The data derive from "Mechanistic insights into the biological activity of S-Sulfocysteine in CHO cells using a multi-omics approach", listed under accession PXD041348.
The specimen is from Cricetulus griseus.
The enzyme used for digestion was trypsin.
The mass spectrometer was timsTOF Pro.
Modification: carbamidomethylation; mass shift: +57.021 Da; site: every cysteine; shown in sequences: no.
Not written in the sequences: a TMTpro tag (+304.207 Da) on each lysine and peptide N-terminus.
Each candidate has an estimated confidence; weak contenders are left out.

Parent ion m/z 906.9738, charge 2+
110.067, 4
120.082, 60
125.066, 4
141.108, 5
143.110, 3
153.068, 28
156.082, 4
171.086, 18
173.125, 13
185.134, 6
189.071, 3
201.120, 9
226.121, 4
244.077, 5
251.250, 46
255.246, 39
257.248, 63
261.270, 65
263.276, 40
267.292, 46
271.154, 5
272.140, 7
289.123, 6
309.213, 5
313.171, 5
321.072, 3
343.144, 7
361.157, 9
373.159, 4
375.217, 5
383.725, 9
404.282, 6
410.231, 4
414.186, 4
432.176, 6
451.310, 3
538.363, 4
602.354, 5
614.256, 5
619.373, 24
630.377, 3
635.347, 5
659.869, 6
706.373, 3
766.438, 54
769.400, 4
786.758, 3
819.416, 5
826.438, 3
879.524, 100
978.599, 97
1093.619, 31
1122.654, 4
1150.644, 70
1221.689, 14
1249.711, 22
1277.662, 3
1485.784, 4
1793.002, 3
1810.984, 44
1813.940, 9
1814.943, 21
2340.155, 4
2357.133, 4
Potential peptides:
  VSQFLVDGVCTVAN 0.99
Chemical formula: C73[13C]7H130N18[15N]2O25S; Theoretical neutral mass: 1811.9412 Da; Explained intensity: 42%; Specificity: one end was not made by the enzyme; Order taken from the database: S2-Q3, C10-N14
Explained peaks:
110.067, 4 unassigned
120.082, 60 immonium F
125.066, 4 unassigned
141.108, 5 unassigned
143.110, 3 unassigned
153.068, 28 unassigned
156.082, 4 unassigned
171.086, 18 unassigned
173.125, 13 unassigned
185.134, 6 unassigned
189.071, 3 unassigned
201.120, 9 unassigned
226.121, 4 unassigned
244.077, 5 unassigned
251.250, 46 unassigned
255.246, 39 unassigned
257.248, 63 unassigned
261.270, 65 unassigned
263.276, 40 unassigned
267.292, 46 unassigned
271.154, 5 unassigned
272.140, 7 unassigned
289.123, 6 unassigned
309.213, 5 unassigned
313.171, 5 unassigned
321.072, 3 unassigned
343.144, 7 unassigned
361.157, 9 unassigned
373.159, 4 unassigned
375.217, 5 unassigned
383.725, 9 unassigned
404.282, 6 b1
410.231, 4 unassigned
414.186, 4 unassigned
432.176, 6 unassigned
451.310, 3 unassigned
538.363, 4 unassigned
602.354, 5 unassigned
614.256, 5 unassigned
619.373, 24 b3
630.377, 3 unassigned
635.347, 5 unassigned
659.869, 6 unassigned
706.373, 3 unassigned
766.438, 54 b4
769.400, 4 unassigned
786.758, 3 unassigned
819.416, 5 unassigned
826.438, 3 unassigned
879.524, 100 b5
978.599, 97 b6
1093.619, 31 b7
1122.654, 4 unassigned
1150.644, 70 b8
1221.689, 14 unassigned
1249.711, 22 b9
1277.662, 3 unassigned
1485.784, 4 unassigned
1793.002, 3 unassigned
1810.984, 44 unassigned
1813.940, 9 unassigned
1814.943, 21 unassigned
2340.155, 4 unassigned
2357.133, 4 unassigned